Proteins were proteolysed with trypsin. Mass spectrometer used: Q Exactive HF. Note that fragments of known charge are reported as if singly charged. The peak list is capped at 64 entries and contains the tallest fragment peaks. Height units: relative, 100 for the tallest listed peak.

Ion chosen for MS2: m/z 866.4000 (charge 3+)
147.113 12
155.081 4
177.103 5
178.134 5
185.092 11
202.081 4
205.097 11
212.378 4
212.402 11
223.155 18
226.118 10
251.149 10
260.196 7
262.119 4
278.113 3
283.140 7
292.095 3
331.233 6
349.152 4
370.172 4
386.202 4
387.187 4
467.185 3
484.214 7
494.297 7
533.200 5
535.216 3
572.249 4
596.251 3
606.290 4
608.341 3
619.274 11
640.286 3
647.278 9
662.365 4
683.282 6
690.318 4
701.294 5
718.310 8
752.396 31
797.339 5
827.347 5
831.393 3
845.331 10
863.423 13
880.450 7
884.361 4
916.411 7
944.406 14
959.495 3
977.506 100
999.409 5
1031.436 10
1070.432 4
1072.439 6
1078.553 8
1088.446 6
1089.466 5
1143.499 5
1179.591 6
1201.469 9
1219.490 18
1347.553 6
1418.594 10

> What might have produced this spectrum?
FGGSGGMNHVSGMQATTPQGSNYALK
Est. probability: 99%

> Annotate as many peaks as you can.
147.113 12 y1
155.081 4 ?
177.103 5 a2
178.134 5 ?
185.092 11 ?
202.081 4 internal-SN
205.097 11 b2
212.378 4 ?
212.402 11 ?
223.155 18 ?
226.118 10 internal-PQ
251.149 10 ?
260.196 7 y2
262.119 4 b3
278.113 3 internal-NY
283.140 7 internal-PQG
292.095 3 ?
331.233 6 y3
349.152 4 b4
370.172 4 internal-PQGS
386.202 4 ?
387.187 4 ?
467.185 3 ?
484.214 7 internal-PQGSN
494.297 7 y4
533.200 5 ?
535.216 3 ?
572.249 4 ?
596.251 3 ?
606.290 4 ?
608.341 3 y5
619.274 11 ?
640.286 3 ?
647.278 9 internal-PQGSNY
662.365 4 ?
683.282 6 ?
690.318 4 ?
701.294 5 b15-NH3 2+
718.310 8 ?
752.396 31 y7
797.339 5 ?
827.347 5 ?
831.393 3 ?
845.331 10 b9
863.423 13 y8-NH3
880.450 7 y8
884.361 4 ?
916.411 7 a10
944.406 14 b10
959.495 3 y9-H2O
977.506 100 y9
999.409 5 ?
1031.436 10 b11
1070.432 4 ?
1072.439 6 ?
1078.553 8 y10
1088.446 6 b12
1089.466 5 ?
1143.499 5 ?
1179.591 6 y11
1201.469 9 ?
1219.490 18 b13
1347.553 6 b14
1418.594 10 b15

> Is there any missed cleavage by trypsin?
It has none.

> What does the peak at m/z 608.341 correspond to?
m/z 608.341 is labelled y5, which refers to the last 5 residues (NYALK), charge 1+.

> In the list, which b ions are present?
b2, b3, b4, b9, b10, b11, b12, b13, b14 and b15.

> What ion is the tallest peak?
Peak m/z 977.506 -> y9: the last 9 residues (PQGSNYALK), charge 1+.